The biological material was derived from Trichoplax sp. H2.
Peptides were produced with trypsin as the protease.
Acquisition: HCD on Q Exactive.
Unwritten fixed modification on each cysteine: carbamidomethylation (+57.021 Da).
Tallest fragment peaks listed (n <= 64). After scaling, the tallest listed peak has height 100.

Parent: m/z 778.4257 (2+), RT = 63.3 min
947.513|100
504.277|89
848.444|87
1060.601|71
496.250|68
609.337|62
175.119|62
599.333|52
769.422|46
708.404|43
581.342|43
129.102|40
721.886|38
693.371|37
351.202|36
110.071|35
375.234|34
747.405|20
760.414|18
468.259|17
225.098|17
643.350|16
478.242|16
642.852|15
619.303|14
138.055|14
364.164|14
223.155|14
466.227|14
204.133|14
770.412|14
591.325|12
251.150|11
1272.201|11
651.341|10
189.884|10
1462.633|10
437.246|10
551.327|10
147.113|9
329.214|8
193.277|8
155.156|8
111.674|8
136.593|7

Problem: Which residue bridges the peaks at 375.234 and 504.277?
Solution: The match is glutamate (E): gap 129.043, residue mass 129.043.

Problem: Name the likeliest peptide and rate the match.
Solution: IGTSHLVTKDESIR (prob. 0.99)

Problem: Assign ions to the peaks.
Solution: 947.513 y8; 504.277 y4; 848.444 y7; 1060.601 y9; 496.250 b5; 609.337 b6; 175.119 y1; 599.333 y10²⁺; 769.422 parent-H2O²⁺; 708.404 b7; 581.342 a6; 721.886 y13²⁺; 693.371 y12²⁺; 110.071 Imm-H; 375.234 y3; 747.405 y6; 468.259 a5; 225.098 int(SH); 643.350 y11²⁺ M+1; 478.242 b5-H2O; 642.852 y11²⁺; 619.303 y5; 223.155 int(HL-CO); 591.325 b6-H2O; 251.150 int(HL)

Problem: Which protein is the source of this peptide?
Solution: Ribosomal protein L11 (TRIADDRAFT_33922, B3SDH7, Trichoplax adhaerens), residues 140 to 153.